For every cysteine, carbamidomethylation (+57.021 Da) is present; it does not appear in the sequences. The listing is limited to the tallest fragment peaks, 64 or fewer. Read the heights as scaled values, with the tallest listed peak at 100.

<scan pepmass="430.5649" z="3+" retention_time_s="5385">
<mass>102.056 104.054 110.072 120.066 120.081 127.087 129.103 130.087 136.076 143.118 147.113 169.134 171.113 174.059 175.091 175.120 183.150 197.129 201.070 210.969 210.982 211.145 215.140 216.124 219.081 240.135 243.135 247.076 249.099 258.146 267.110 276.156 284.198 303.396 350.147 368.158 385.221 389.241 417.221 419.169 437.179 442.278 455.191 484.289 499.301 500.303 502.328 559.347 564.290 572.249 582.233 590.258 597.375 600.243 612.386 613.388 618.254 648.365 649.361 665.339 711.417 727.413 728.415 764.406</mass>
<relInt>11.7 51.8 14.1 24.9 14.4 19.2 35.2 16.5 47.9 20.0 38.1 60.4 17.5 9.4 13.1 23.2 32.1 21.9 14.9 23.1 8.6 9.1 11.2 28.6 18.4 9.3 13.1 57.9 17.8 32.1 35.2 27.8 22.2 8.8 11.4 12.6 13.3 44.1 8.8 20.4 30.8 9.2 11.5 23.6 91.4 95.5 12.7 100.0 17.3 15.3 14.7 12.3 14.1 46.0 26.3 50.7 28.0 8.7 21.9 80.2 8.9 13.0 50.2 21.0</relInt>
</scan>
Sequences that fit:
#1 EHTSYIGLLEK - 0.99
Chemical formula: C58H92N14O19
Measured neutral mass: 1288.673 Da
Residues whose order the peaks leave open: E1-H2
Annotated peaks: {"559.347": "y5", "136.076": "immonium Y", "600.243": "b5-H2O", "389.241": "y3", "147.113": "y1", "129.103": "y1-H2O", "267.110": "b2", "258.146": "y2-H2O", "437.179": "b4-H2O", "618.254": "b5", "276.156": "y2", "284.198": "int(IGL)", "249.099": "b2-H2O", "130.087": "y1-NH3", "110.072": "immonium H", "502.328": "y4", "368.158": "b3", "590.258": "a5", "102.056": "a1", "455.191": "b4", "350.147": "b3-H2O"}

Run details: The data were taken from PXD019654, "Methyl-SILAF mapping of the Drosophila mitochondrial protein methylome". The specimen is from Drosophila melanogaster. The digestion used trypsin. The data were collected using HCD fragmentation.